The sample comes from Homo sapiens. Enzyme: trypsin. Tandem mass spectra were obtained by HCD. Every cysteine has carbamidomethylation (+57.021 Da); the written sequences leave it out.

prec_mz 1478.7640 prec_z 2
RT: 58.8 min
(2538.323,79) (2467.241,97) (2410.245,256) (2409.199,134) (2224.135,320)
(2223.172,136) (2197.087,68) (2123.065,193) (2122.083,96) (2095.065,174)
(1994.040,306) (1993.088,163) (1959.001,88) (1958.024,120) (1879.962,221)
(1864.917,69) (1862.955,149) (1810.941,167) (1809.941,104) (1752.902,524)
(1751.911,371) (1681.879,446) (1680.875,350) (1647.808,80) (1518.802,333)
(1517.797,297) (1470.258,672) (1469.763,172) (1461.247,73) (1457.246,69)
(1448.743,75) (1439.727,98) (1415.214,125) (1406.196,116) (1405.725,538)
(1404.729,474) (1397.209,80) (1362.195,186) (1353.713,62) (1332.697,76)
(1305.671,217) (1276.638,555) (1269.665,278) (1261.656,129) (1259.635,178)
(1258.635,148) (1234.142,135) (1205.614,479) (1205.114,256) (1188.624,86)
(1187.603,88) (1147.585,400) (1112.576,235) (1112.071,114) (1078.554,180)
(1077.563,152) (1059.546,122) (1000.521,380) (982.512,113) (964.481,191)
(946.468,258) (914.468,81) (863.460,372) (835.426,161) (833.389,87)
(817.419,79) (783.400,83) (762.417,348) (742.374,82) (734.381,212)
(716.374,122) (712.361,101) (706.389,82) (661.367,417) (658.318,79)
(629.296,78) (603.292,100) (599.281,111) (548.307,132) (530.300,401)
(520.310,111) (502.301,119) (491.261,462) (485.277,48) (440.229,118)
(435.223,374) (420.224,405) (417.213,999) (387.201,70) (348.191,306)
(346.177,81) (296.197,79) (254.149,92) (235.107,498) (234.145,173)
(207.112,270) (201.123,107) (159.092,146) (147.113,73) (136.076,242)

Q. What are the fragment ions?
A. imm Y 136.076 | y1+ 147.113 | imm W 159.092 | internal-LS 201.123 | a2+ 207.112 | y2+ 234.145 | b2+ 235.107 | b3+ 348.191 | internal-SIW 387.201 | b4-H2O+ 417.213 | y3+ 420.224 | b4+ 435.223 | y4+ 491.261 | a5+ 520.310 | b5-H2O+ 530.300 | b5+ 548.307 | y6+ 661.367 | a6+ 706.389 | b6-H2O+ 716.374 | b6+ 734.381 | y7+ 762.417 | b7-H2O+ 817.419 | b7+ 835.426 | y8+ 863.460 | b8-H2O+ 946.468 | b8+ 964.481 | y9-H2O+ 982.512 | y9+ 1000.521 | b9-H2O+ 1059.546 | b9+ 1077.563 | y19++ 1112.071 | y19++ M+1 1112.576 | y10+ 1147.585 | b10-H2O+ 1187.603 | y20++ 1205.114 | b10+ 1205.614 | b11-H2O+ 1258.635 | b11-NH3+ 1259.635 | y21++ 1261.656 | b11+ 1276.638 | b23++ 1362.195 | b24-NH3++ 1397.209 | y12+ 1404.729 | b24++ 1405.725 | b12+ 1439.727 | prec-H2O++ 1469.763 | prec-NH3++ 1470.258 | y13+ 1517.797 | y13+ M+1 1518.802 | b14+ 1680.875 | b14+ M+1 1681.879 | y15+ 1751.911 | y15+ M+1 1752.902 | b15+ 1809.941 | b15+ M+1 1810.941 | y16-NH3+ 1862.955 | y16+ 1879.962 | y18+ 2122.083 | y19+ 2223.172 | y20+ 2409.199

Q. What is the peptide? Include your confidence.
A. AYLSIWTELQAYIKEFHTTGLAWSK (99%)

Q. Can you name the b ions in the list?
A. b2, b3, b4, b5, b6, b7, b8, b9, b10, b11, b12, b14, b15, b23 and b24.

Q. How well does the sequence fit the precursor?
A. Theory gives m/z 1478.7658; the error is then -1.2 ppm.